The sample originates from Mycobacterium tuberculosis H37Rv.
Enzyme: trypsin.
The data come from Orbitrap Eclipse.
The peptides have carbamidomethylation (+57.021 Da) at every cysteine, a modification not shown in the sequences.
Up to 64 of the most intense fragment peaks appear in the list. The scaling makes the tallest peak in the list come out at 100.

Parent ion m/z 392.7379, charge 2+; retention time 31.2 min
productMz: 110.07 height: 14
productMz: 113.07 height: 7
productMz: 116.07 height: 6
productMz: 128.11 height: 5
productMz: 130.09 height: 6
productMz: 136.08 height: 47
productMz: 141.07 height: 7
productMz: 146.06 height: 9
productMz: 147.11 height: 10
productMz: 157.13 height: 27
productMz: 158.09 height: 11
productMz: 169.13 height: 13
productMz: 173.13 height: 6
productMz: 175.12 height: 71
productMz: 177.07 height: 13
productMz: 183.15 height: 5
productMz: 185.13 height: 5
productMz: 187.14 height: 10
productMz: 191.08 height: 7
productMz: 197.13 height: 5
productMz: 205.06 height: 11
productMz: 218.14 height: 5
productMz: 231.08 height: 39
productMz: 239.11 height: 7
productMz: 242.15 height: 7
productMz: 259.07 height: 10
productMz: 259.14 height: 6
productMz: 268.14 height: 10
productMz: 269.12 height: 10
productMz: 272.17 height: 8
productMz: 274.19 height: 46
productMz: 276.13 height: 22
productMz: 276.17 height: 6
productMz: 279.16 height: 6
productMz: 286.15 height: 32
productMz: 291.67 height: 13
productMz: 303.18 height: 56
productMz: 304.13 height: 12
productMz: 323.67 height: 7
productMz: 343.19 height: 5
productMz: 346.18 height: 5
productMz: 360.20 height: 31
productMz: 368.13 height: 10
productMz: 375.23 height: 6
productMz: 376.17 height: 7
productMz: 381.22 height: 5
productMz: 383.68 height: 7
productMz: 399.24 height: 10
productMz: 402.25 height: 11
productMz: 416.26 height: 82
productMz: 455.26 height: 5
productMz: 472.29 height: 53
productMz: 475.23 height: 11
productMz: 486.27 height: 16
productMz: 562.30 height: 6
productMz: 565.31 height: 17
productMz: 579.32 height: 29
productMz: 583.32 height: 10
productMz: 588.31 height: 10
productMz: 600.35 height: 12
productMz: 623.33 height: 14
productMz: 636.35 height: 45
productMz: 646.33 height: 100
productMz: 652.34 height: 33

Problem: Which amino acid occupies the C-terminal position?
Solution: Arginine, written R.

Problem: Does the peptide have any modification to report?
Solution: None to report.

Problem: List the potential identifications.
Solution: ALQPVTR (very strong)

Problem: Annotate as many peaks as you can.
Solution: 157.13 [a2] | 158.09 [y1-NH3] | 175.12 [y1] | 185.13 [b2] | 259.14 [y2-NH3] | 276.17 [y2] | 291.67 [y5-H2O 2+] | 375.23 [y3] | 455.26 [y4-NH3] | 472.29 [y4] | 583.32 [y5-NH3] | 600.35 [y5]